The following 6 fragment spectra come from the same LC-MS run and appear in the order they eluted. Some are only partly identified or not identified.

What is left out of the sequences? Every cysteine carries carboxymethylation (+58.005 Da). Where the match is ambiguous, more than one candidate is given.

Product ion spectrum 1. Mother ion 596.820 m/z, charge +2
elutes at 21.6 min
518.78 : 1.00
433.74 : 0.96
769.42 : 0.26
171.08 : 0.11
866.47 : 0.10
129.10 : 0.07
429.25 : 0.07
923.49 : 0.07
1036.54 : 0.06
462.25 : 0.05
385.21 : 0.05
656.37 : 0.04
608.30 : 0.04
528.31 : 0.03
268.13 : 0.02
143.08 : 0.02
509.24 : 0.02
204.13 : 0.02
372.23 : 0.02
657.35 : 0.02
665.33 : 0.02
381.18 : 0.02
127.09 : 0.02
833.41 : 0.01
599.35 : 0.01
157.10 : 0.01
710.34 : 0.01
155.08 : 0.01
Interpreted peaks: none made
Peptide call: none found

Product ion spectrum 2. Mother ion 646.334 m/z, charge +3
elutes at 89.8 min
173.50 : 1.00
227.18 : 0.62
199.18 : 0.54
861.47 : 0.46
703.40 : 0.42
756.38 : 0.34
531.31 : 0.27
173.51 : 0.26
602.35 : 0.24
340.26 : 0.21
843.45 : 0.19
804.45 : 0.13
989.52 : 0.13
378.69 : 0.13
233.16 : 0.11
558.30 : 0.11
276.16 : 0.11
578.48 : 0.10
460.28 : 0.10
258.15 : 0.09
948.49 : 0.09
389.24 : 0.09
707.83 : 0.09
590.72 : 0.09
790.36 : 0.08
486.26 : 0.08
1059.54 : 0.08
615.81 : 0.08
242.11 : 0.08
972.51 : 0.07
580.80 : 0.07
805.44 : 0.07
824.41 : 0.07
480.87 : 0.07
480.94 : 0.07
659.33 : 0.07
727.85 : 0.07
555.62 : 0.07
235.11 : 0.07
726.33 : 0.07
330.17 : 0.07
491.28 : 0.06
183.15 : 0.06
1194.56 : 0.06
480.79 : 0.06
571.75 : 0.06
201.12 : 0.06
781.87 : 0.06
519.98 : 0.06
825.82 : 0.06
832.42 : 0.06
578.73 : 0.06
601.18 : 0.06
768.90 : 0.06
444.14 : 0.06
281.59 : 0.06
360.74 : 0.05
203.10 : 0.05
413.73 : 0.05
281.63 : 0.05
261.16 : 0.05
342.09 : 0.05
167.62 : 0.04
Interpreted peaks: none made
Peptide call: unknown

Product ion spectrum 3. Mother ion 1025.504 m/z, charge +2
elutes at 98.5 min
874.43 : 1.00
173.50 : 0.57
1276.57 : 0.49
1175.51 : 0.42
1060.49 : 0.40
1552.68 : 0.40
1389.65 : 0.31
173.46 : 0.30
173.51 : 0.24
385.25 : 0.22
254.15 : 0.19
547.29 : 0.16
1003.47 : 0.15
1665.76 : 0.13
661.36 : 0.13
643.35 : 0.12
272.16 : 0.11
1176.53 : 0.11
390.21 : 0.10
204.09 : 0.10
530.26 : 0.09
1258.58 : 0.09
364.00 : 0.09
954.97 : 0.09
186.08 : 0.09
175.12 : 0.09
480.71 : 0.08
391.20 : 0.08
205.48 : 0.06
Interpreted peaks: none made
Peptide call: unknown

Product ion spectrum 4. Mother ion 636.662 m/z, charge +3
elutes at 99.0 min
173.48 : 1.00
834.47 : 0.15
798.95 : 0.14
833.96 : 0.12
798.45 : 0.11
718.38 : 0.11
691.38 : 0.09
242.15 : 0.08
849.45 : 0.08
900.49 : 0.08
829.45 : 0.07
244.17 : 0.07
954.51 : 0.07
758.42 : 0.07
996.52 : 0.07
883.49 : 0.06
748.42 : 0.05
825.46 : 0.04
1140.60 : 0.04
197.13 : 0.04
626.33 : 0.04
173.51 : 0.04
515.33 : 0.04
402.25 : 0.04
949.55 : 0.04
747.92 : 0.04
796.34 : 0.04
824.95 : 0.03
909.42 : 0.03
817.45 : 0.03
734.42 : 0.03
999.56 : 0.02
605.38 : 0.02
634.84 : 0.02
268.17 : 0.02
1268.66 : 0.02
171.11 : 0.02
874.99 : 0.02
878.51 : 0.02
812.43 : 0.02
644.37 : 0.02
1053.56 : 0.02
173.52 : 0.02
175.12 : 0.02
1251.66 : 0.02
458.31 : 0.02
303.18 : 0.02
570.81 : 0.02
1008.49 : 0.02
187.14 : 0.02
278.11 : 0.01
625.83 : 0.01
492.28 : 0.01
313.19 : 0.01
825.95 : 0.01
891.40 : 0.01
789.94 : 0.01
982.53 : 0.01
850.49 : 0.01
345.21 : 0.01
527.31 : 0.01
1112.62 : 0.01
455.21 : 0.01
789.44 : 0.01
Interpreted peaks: 900.49 [y8]; 829.45 [y7]; 758.42 [y6]; 515.33 [y4]; 402.25 [y3]; 796.34 [b7]; 909.42 [b8]; 999.56 [y9]; 812.43 [y7-NH3]; 644.37 [y5]; 175.12 [y1]; 303.18 [y2]; 1008.49 [b9]; 982.53 [y9-NH3]
Peptide call: YSSTEEVLVAANEIVQR, 90%
Formula: C82H134N22O30
Further peaks fit a co-eluting peptide: AAVATLLQSVHVPEFTPK, 3+, precursor 636.69. Ions: 242.15 [b3]; 244.17 [y2]; 313.19 [b4]; 345.21 [y3]; 492.28 [y4]; 718.38 [y6]; 817.45 [y7]; 954.51 [y8]; 1140.60 [y10]; 1268.66 [y11]

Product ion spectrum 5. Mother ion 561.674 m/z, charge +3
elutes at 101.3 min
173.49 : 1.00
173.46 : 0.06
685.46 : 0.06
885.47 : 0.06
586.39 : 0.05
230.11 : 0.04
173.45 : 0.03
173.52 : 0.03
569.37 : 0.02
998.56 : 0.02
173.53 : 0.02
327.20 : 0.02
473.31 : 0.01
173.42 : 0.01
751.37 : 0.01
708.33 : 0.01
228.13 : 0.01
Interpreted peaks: 685.46 [y6]; 885.47 [b8]; 586.39 [y5]; 569.37 [b5]; 998.56 [b9]; 473.31 [y4]
Peptide call: KLDVLSNDLVINVLK, 90%
Formula: C76H135N19O23

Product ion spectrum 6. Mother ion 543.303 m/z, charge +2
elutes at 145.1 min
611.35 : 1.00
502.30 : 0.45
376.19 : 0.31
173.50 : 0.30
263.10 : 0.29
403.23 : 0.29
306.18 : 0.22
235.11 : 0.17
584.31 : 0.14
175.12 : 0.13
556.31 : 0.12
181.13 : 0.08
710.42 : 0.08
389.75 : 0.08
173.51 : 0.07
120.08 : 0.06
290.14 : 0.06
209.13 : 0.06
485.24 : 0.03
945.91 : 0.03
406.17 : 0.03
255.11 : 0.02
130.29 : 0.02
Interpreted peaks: none made
Peptide call: no confident match

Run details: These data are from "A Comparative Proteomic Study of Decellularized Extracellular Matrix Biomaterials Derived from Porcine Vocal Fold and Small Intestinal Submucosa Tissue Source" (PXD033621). Derived from Sus scrofa. Sample conditions: material: small intestinal submucosa; treatment: decellularized (commercial). The peptides come from proteins digested with trypsin. The instrument was Orbitrap Fusion.